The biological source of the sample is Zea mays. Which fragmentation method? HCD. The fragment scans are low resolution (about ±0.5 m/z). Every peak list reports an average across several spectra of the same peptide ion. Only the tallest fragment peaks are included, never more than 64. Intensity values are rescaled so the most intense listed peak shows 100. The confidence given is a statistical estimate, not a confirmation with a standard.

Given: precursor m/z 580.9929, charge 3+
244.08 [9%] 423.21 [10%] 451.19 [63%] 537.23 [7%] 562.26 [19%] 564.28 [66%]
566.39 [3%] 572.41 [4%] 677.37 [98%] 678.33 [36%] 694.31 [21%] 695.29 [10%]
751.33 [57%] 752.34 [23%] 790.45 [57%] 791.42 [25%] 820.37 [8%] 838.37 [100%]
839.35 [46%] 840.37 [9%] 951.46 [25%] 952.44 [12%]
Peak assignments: y7 at 838.37 | b6 at 677.37 | b5 at 564.28 | y3 or b4 at 451.19 | b7 at 790.45 | y6 at 751.33 | y7 isotope at 839.35 | b6 isotope at 678.33 | b7 isotope at 791.42 | y8 at 951.46 | y6 isotope at 752.34 | y5 at 694.31 | y4-NH3 at 562.26 | y8 isotope at 952.44 | a4 at 423.21 | y5 isotope at 695.29 | y7-H2O at 820.37
What it could be:
1) AIEHILILSGDQLYR | 0.99
Mods: none
Monoisotopic mass: 1739.9570 Da
Backbone bonds with an ion: 6 of 14
From protein: Glucose-1-phosphate adenylyltransferase large subunit 2, chloroplastic/amyloplastic (AGP2, P55234)
Protein's organism: Zea mays
Order not shown by the fragments: A1-I5, D11-R15